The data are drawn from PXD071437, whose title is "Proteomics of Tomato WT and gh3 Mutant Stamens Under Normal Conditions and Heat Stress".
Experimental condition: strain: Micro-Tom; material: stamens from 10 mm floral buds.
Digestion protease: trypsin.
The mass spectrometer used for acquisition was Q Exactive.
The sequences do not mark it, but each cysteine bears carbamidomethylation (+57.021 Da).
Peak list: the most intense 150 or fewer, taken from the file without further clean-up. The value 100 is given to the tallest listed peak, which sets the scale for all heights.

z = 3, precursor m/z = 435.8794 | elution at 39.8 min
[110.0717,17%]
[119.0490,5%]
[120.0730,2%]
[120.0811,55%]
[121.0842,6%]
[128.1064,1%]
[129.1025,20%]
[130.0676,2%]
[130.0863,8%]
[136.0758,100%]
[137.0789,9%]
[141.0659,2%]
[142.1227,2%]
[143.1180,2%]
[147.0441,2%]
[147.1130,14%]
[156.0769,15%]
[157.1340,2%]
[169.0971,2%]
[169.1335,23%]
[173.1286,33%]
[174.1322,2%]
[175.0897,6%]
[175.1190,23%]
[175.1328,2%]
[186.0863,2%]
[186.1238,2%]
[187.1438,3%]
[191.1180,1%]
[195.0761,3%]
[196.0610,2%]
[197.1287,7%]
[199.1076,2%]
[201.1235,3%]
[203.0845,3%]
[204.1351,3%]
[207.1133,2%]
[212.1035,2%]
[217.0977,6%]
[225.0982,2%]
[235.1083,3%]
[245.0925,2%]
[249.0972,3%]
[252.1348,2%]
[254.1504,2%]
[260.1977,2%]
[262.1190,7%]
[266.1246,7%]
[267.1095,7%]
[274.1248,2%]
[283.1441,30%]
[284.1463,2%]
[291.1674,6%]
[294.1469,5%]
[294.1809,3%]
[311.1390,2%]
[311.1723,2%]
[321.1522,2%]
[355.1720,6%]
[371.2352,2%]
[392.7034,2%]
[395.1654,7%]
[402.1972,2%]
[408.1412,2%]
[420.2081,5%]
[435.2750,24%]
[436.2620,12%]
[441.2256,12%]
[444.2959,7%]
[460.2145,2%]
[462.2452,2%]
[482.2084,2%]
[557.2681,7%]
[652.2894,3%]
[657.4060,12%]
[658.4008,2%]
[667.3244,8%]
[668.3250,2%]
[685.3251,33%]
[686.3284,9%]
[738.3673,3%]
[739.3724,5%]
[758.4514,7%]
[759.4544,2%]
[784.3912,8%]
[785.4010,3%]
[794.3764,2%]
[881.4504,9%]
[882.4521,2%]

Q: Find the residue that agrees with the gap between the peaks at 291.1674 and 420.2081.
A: The gap amounts to 129.0407; the matching residue is glutamate (E) at residue mass 129.0426.

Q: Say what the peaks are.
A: y1 +K (147.1130), y2 +G (204.1351), y3 +S (291.1674), y4 +E (420.2081), y5 +H (557.2681), y7 +GA (685.3251), y8 +V (784.3912), y8 2+ (392.7034), y9 +P (881.4504), y9 2+ (441.2256), b2 +YF (311.1390), y1-H2O (129.1025), y1-NH3 (130.0863), y2-H2O (186.1238), y4-H2O (402.1972), y7-H2O (667.3244), a2 (283.1441), int PV-CO (169.1335), int PV (197.1287), int NP (212.1035), int HE-H2O (249.0972), int PVG (254.1504), int FN (262.1190), int GAH (266.1246), int HE (267.1095), int NPV (311.1723), int GAHE (395.1654), int PVGAH (462.2452), immonium H (110.0717), immonium F (120.0811), immonium Y (136.0758), immonium F 13C (121.0842), immonium Y 13C (137.0789), a2 13C (284.1463), y7-H2O 13C (668.3250), y7 13C (686.3284), y8 13C (785.4010), y9 13C (882.4521)

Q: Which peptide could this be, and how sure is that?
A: YFNPVGAHESGK
Posterior probability: 99%

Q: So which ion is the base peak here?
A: m/z 136.0758 is due to immonium Y, that is, the immonium ion of tyrosine.

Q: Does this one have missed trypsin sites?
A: No.